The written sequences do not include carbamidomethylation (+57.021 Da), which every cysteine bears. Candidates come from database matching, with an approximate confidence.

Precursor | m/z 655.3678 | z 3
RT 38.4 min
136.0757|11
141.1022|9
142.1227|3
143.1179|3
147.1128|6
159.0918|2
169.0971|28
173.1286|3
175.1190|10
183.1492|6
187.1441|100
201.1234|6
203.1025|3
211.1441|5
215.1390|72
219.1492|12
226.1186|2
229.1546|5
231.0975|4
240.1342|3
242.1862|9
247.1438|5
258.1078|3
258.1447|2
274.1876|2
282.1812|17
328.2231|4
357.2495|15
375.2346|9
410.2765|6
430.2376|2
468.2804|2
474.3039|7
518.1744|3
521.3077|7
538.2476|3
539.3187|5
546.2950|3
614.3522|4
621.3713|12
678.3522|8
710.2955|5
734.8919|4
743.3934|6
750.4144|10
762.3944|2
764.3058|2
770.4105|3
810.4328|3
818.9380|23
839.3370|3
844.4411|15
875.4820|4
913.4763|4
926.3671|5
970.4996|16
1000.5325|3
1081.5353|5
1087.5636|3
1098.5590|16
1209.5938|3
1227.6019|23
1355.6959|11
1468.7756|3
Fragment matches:
y1 +R 175.1190
y2 +V 274.1876
y3 +T 375.2346
y4 +V 474.3039
y5 +F 621.3713
y6 +E 750.4144
y7 +Y 913.4763
y8 +G 970.4996
y9 +Q 1098.5590
y10 +E 1227.6019
y11 +K 1355.6959
y11(2+) 678.3522
y12 +L 1468.7756
y12(2+) 734.8919
y13(2+) +A 770.4105
y14(2+) +P 818.9380
y14(3+) 546.2950
y15(2+) +I 875.4820
b2 +TI 215.1390
b3 +I 328.2231
y9-17 1081.5353
y10-18 1209.5938
y14-17(2+) 810.4328
a2 187.1441
internal-PA-28 141.1022
internal-PA 169.0971
internal-VT-28 173.1286
internal-IP-28 183.1492
internal-VT 201.1234
internal-IP 211.1441
internal-FV-28 219.1492
internal-KE-18 240.1342
internal-LK 242.1862
internal-FV 247.1438
internal-EQ 258.1078
internal-KE 258.1447
internal-IPA 282.1812
internal-PALK 410.2765
internal-PALKE 539.3187
immonium Y 136.0757
First choice: TIIPALKEQGYEFVTVR
P(correct): 99%
Formula: C91H146N22O26
Mass error: +1.9 ppm
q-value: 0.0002
Protein match: Bifunctional xylanase/deacetylase (RIL182_02701, C7GD91)
Protein's organism: Roseburia intestinalis
Precursor neutral mass: 1963.082 Da

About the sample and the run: The sample is from Roseburia intestinalis L1-82. Digested with trypsin. Which instrument and fragmentation? Q Exactive and HCD.